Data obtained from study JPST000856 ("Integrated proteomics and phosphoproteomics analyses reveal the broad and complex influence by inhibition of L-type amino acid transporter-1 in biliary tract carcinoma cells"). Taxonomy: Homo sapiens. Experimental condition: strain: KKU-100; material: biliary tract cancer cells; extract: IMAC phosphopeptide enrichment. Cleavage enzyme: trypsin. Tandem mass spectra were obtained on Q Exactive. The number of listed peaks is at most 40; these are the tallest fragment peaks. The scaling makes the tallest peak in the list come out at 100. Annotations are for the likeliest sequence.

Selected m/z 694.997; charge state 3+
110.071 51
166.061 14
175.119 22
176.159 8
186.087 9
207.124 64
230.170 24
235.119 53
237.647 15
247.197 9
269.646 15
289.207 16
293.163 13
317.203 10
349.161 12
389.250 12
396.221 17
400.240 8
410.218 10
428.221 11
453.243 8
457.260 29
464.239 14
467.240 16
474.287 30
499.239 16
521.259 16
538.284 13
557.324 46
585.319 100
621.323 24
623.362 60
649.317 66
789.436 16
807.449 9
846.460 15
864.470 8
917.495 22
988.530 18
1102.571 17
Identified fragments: 585.319 = b4-CH4SO; 649.317 = b4; 623.362 = y5; 110.071 = imm H; 457.260 = b3-CH4SO; 230.170 = whole tag; 621.323 = a4; 917.495 = y9-H3PO4; 175.119 = y1; 988.530 = y10-H3PO4; 1102.571 = y11-H3PO4; 499.239 = b7²⁺; 289.207 = a1; 521.259 = b3; 789.436 = y7-H3PO4; 846.460 = y8-H3PO4; 464.239 = b2; 349.161 = internal PHN; 389.250 = y3; 317.203 = b1; 400.240 = b2-CH4SO
Proposed peptide: (+229.16)-SM(+15.99)GQPHNAAGPS(+79.97)PHTLR
Conf.: confident, 99%
Other possibilities: none
PTMs: a TMT 6/10/11-plex tag on the N-terminus, oxidation on M2 and phosphorylation on S12
Theoretical neutral mass: 2081.9669 Da
Intensity explained: 61%
Backbone bonds with an ion: 8 of 16
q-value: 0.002
From protein: Rho GTPase-activating protein 17 (ARHGAP17, Q68EM7)
Organism: Homo sapiens
Neutral mass: 2081.969 Da
Peptide ends: one end was not made by the enzyme